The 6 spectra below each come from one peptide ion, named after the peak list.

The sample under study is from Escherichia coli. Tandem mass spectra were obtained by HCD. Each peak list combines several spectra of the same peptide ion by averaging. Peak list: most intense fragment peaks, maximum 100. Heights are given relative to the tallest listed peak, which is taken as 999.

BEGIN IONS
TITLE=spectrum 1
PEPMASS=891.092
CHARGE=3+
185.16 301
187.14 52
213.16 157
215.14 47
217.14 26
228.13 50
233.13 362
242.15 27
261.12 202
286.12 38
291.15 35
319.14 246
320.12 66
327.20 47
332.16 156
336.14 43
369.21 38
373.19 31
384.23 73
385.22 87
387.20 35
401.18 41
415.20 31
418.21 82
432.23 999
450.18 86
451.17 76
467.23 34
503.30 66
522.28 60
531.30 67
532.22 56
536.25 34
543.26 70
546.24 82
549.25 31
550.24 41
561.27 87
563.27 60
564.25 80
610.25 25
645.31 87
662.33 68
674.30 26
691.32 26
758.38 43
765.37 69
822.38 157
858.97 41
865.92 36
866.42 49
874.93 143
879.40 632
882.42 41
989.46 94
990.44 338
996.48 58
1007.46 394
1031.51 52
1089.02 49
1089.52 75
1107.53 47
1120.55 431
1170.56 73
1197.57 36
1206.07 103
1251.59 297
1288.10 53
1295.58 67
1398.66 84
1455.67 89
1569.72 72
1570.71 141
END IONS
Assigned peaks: 385.22 [y3 +HTK]; 522.28 [y4 +H]; 996.48 [y8]; 874.93 [y14^2+]; 1031.51 [y17^2+ +ALE]; 1089.02 [y18^2+ +D]; 1170.56 [y19^2+ +Y]; 1206.07 [y20^2+ +A]; 261.12 [b2 +PY]; 332.16 [b3 +A]; 610.25 [b5 +YD]; 1107.53 [y9-NH3]; 865.92 [y14-H2O^2+]; 866.42 [y14-NH3^2+]; 1197.57 [y20-NH3^2+]; 765.37 [b13-H2O^2+]; 233.13 [a2]; 1089.52 [y18^2+ isotope]
Peptide call: PYAYDALEPHFDKQTMEIHHTK
Match probability: 90%

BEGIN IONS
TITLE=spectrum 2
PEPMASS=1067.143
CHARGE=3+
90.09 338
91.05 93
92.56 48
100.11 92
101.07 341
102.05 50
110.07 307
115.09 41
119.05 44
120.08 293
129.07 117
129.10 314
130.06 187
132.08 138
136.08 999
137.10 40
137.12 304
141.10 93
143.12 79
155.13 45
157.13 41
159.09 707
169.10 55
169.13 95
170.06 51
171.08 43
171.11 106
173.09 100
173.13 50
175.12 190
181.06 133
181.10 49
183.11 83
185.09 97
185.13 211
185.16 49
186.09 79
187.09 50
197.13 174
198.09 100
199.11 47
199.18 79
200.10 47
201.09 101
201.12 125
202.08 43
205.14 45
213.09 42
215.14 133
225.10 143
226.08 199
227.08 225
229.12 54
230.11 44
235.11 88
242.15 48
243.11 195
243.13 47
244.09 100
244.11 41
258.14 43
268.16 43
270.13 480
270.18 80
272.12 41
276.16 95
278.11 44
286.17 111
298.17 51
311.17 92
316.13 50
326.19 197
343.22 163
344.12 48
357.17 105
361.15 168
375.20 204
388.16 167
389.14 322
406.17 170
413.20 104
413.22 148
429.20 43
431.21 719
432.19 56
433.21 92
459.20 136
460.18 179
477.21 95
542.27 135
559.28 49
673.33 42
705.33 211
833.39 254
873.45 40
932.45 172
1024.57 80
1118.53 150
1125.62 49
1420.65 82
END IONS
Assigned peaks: 175.12 [y1 +R]; 276.16 [y2 +T]; 413.22 [y3 +H]; 542.27 [y4 +E]; 705.33 [y5 +Y]; 833.39 [y6 +Q]; 932.45 [y7 +V]; 1118.53 [y8 +W]; 1420.65 [y11 +TSN]; 243.11 [b2 +QN]; 406.17 [b3 +Y]; 477.21 [b4 +A]; 225.10 [b2-H2O]; 226.08 [b2-NH3]; 388.16 [b3-H2O]; 389.14 [b3-NH3]; 459.20 [b4-H2O]; 460.18 [b4-NH3]; 673.33 [b6-H2O]; 101.07 [a1]; 258.14 [GVT internal]; 268.16 [ALT-H2O internal]; 272.12 [N(+0.98)GV internal]; 286.17 [ALT internal]; 102.05 [Imm-E]; 110.07 [Imm-H]; 136.08 [Imm-Y]; 159.09 [Imm-W]; 244.11 [b2 isotope]
Peptide call: QNYALTWN(+0.98)GGWDN(+0.98)GVTTSNWVQYEHTR
Match probability: 85%

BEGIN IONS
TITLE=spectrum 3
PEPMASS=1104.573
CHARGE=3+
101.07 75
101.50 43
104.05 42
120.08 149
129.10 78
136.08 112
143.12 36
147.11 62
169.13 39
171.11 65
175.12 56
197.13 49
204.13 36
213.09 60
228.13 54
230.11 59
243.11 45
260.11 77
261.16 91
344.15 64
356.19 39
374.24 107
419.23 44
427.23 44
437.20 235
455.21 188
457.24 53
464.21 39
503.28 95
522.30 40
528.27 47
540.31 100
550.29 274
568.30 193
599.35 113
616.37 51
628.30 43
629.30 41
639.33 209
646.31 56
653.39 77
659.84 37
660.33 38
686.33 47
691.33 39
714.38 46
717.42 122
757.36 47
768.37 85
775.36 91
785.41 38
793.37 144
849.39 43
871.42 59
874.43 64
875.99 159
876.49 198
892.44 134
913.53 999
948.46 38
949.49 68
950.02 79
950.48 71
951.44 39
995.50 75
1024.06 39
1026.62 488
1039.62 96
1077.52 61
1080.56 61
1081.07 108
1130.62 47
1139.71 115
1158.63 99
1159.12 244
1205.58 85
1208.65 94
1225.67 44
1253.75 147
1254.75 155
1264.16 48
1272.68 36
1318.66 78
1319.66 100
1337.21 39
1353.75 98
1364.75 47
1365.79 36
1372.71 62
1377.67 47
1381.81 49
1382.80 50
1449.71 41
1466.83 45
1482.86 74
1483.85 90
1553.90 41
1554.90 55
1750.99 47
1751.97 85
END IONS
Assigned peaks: 147.11 [y1 +K]; 616.37 [y6]; 1353.75 [y13]; 1751.97 [y17]; 876.49 [y17^2+]; 950.02 [y18^2+ +F]; 1081.07 [y20^2+ +DF]; 1130.62 [y21^2+ +V]; 1159.12 [y22^2+ +G]; 1208.65 [y23^2+ +V]; 1272.68 [y24^2+ +Q]; 1337.21 [y25^2+ +E]; 1372.71 [y26^2+ +A]; 455.21 [b4]; 568.30 [b5 +L]; 639.33 [b6 +A]; 768.37 [b7 +E]; 995.50 [b9 +QV]; 129.10 [y1-H2O]; 599.35 [y6-NH3]; 1264.16 [y24-NH3^2+]; 437.20 [b4-H2O]; 550.29 [b5-H2O]; 1225.67 [b23-H2O^2+]; 197.13 [a2]; 427.23 [a4]; 540.31 [a5]; 101.07 [Imm-Q]; 120.08 [Imm-F]
Peptide call: Q(-17.03)LETLAEQVGVDFFPSDVGQKPVDIVN(+0.98)AALK
Match probability: 90%

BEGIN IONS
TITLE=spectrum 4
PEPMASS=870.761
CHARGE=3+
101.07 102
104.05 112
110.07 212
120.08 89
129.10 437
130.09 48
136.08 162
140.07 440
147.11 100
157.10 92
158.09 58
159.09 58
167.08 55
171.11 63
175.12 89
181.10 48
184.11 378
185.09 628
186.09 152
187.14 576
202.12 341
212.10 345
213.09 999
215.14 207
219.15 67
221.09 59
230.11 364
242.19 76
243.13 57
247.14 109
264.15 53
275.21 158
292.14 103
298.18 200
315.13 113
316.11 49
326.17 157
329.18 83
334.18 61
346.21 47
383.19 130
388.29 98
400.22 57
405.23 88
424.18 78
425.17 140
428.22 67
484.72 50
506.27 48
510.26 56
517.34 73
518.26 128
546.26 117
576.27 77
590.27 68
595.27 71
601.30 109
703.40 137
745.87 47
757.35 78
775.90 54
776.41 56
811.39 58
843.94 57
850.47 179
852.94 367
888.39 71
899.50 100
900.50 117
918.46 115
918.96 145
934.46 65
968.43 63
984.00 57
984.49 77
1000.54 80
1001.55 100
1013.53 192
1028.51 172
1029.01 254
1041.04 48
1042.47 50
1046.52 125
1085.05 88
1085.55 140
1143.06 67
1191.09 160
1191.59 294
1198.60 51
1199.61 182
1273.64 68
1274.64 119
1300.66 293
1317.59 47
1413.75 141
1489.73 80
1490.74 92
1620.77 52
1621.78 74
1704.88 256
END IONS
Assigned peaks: 147.11 [y1 +K]; 275.21 [y2 +K]; 388.29 [y3 +L]; 517.34 [y4 +E]; 703.40 [y6 +GE]; 850.47 [y7 +F]; 1013.53 [y8 +Y]; 1199.61 [y9 +W]; 1300.66 [y10 +T]; 1413.75 [y11 +L]; 775.90 [y12^2+ +H]; 1704.88 [y14 +PG]; 852.94 [y14^2+]; 918.46 [y15^2+ +M]; 1028.51 [y17^2+ +GY]; 1085.05 [y18^2+ +I]; 1191.09 [y20^2+ +PD]; 230.11 [b2 +QT]; 129.10 [y1-H2O]; 130.09 [y1-NH3]; 843.94 [y14-H2O^2+]; 212.10 [b2-H2O]; 213.09 [b2-NH3]; 424.18 [b4-H2O]; 425.17 [b4-NH3]; 595.27 [b6-NH3]; 757.35 [b7-H2O]; 888.39 [b8-H2O]; 1042.47 [b10-H2O]; 590.27 [b11-H2O^2+]; 101.07 [a1]; 202.12 [a2]; 171.11 [IG internal]; 187.14 [LT-CO internal]; 215.14 [LT internal]; 221.09 [GY internal]; 242.19 [LK internal]; 243.13 [EL internal]; 292.14 [PGH internal]; 316.11 [GEE internal]; 326.17 [PDI internal]; 334.18 [IGY internal]; 383.19 [PDIG internal]; 405.23 [PGHL internal]; 506.27 [PGHLT internal]; 546.26 [PDIGY internal]; 104.05 [Imm-M]; 110.07 [Imm-H]; 120.08 [Imm-F]; 136.08 [Imm-Y]; 159.09 [Imm-W]; 776.41 [y12^2+ isotope]; 918.96 [y15^2+ isotope]; 1029.01 [y17^2+ isotope]; 1085.55 [y18^2+ isotope]; 1191.59 [y20^2+ isotope]
Peptide call: QTPDIGYMPGHLTWYFGEELKK
Match probability: 99%

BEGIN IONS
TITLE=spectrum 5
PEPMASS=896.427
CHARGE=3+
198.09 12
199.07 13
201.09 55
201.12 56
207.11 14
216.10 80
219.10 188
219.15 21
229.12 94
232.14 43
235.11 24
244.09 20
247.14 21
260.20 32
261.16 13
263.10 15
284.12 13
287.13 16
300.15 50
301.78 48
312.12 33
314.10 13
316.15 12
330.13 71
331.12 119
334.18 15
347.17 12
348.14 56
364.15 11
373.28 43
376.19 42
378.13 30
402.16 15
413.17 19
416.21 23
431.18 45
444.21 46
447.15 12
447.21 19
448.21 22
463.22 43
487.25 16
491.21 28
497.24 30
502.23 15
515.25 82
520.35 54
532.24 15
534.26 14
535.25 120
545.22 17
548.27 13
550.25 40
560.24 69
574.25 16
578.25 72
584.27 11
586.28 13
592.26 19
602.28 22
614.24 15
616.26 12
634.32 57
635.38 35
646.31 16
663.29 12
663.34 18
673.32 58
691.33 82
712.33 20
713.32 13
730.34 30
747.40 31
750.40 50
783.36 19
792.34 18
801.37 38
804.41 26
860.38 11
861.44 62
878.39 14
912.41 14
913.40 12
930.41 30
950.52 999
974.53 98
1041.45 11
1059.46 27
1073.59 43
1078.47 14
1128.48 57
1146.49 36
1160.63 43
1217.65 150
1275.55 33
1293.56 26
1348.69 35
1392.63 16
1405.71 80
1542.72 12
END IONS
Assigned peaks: 232.14 [y2 +GR]; 347.17 [y3 +D]; 448.21 [y4 +T]; 535.25 [y5 +S]; 634.32 [y6 +V]; 747.40 [y7 +L]; 861.44 [y8 +N]; 974.53 [y9 +L]; 1073.59 [y10 +V]; 1160.63 [y11 +S]; 1217.65 [y12 +G]; 1348.69 [y13 +M]; 1405.71 [y14 +G]; 730.34 [b7]; 216.10 [y4-NH3^2+]; 712.33 [b7-H2O]; 713.32 [b7-NH3]
Peptide call: PN(+0.98)GTM(+15.99)VIYSSSQGMGSVLNLVSTDGR
Match probability: 99%

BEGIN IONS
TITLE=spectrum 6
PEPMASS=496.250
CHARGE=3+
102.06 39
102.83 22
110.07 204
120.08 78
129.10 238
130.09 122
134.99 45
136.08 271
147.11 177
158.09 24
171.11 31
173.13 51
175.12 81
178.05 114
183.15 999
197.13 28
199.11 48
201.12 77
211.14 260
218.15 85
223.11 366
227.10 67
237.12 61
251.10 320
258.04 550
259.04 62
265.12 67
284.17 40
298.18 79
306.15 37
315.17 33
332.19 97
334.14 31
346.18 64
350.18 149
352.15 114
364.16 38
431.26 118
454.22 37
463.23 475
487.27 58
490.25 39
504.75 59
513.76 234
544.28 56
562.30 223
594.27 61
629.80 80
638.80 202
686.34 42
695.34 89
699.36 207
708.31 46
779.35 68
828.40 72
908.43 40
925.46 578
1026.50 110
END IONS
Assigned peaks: 147.11 [y1 +K]; 218.15 [y2 +A]; 332.19 [y3 +N]; 431.26 [y4 +V]; 699.36 [y6 +HM]; 350.18 [y6^2+]; 828.40 [y7 +E]; 1026.50 [y9 +TP]; 513.76 [y9^2+]; 638.80 [y11^2+ +SY]; 695.34 [y12^2+ +L]; 211.14 [b2 +PL]; 298.18 [b3 +S]; 129.10 [y1-H2O]; 130.09 [y1-NH3]; 201.12 [y2-NH3]; 315.17 [y3-NH3]; 908.43 [y8-NH3]; 504.75 [y9-H2O^2+]; 629.80 [y11-H2O^2+]; 686.34 [y12-H2O^2+]; 544.28 [b5-H2O]; 454.22 [b8-H2O^2+]; 183.15 [a2]; 490.25 [parent-H2O^3+]; 171.11 [TP-CO internal]; 199.11 [TP internal]; 223.11 [SY-CO internal]; 227.10 [PE internal]; 237.12 [YT-CO internal]; 251.10 [SY internal]; 265.12 [YT internal]; 334.14 [SYT-H2O internal]; 352.15 [SYT internal]; 364.16 [PEH internal]; 594.27 [PEHMV internal]; 708.31 [PEHMVN internal]; 102.06 [Imm-E]; 110.07 [Imm-H]; 136.08 [Imm-Y]
Peptide call: PLSYTPEHMVNAK
Match probability: 99%